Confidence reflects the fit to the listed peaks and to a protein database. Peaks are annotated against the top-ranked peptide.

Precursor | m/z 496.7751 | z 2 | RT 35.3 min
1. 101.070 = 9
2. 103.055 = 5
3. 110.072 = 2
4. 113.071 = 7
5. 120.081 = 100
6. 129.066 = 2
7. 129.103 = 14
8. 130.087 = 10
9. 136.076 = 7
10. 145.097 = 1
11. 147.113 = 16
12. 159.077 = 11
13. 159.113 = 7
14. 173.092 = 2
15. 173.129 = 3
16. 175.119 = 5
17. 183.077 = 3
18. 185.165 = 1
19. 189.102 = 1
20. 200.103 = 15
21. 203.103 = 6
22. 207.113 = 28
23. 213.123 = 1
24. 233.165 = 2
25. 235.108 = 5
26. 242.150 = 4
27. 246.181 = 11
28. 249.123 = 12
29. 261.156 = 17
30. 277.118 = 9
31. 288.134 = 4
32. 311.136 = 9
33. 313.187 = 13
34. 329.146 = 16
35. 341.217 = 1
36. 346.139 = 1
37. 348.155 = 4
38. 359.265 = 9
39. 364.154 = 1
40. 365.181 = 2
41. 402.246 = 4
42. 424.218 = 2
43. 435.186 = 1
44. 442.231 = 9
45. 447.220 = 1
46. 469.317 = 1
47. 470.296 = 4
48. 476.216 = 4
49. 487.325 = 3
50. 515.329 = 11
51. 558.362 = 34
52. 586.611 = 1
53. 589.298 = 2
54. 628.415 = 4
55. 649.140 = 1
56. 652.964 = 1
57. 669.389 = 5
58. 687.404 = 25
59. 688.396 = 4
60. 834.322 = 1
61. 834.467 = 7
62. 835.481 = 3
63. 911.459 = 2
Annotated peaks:
147.113,y1 +K
246.181,y2 +V
359.265,y3 +L
487.325,y4 +Q
558.362,y5 +A
687.404,y6 +E
834.467,y7 +F
159.077,b2 +AS
435.186,b4 +FE
129.103,y1-18
130.087,y1-17
469.317,y4-18
470.296,y4-17
669.389,y6-18
288.134,b3-18
200.103,AQ internal
207.113,SF-28 internal
235.108,SF internal
242.150,QL internal
249.123,FE-28 internal
277.118,FE internal
311.136,EAQ-18 internal
313.187,AQL internal
329.146,EAQ internal
341.217,QLV internal
346.139,SFE-18 internal
348.155,FEA internal
364.154,SFE internal
442.231,EAQL internal
476.216,FEAQ internal
101.070,immonium Q
120.081,immonium F
First choice: ASFEAQLVK (99%)
PTMs: none | Theoretical neutral mass: 991.5338 Da | Mass error: +1.8 ppm | Explained intensity: 78% | Neutral mass: 991.536 Da

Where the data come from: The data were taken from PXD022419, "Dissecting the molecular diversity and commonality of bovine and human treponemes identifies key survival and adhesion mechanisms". The sample: organism: Treponema pedis; material: cell pellet. Proteins were proteolysed with trypsin. Measurements were performed with Q Exactive as the instrument.